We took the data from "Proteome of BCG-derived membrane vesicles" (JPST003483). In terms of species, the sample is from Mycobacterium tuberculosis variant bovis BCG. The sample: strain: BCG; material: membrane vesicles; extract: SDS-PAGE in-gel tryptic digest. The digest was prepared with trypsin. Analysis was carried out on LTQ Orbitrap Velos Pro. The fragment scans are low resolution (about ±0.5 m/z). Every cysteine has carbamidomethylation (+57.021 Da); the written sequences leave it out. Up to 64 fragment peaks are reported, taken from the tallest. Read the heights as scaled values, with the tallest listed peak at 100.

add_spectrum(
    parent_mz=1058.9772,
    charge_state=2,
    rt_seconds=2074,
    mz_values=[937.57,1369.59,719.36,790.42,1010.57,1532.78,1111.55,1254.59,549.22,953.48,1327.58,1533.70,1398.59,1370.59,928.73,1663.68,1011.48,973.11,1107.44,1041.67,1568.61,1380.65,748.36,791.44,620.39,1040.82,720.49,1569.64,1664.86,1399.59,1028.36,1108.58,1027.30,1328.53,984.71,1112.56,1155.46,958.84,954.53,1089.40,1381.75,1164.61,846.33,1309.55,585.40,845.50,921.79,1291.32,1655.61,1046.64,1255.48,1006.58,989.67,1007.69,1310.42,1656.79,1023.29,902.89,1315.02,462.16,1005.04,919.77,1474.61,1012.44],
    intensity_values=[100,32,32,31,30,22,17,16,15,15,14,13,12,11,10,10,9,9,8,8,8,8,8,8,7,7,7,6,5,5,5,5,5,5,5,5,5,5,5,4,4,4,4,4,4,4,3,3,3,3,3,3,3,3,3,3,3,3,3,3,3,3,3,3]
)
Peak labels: y4 (462.16), y5 (549.22), b6 (585.40), y7 (719.36), y7 M+1 (720.49), b7 (748.36), y8 (790.42), y8 M+1 (791.44), b8-NH3 (846.33), y17-H2O^2 (928.73), y17^2 (937.57), y9 (953.48), y9 M+1 (954.53), y18^2 (973.11), y10 (1010.57), y10 M+1 (1011.48), b10-H2O (1089.40), b10 (1107.44), b10 M+1 (1108.58), y11 (1111.55), y11 M+1 (1112.56), b11 (1164.61), y12 (1254.59), y12 M+1 (1255.48), b12-H2O (1309.55), b12-H2O M+1 (1310.42), b12 (1327.58), b12 M+1 (1328.53), y13 (1369.59), y13 M+1 (1370.59), b13-H2O (1380.65), b13-H2O M+1 (1381.75), b13 (1398.59), b13 M+1 (1399.59), y14 (1532.78), y14 M+1 (1533.70), b15 (1568.61), b15 M+1 (1569.64), b16 (1655.61), b16 M+1 (1656.79), y15 (1663.68), y15 M+1 (1664.86)
Best match: DGAPLMYDE(me)TGYAGLSDTAR
Confidence in the match: very likely
Competing matches: none close
Mods: methylation on E9
Molecular formula: C90H137N23O34S
Precursor error: -1.0 ppm
Bond coverage: 13 of 19
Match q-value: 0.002
Taxon: Mycobacterium tuberculosis
Observed mass: 2115.940 Da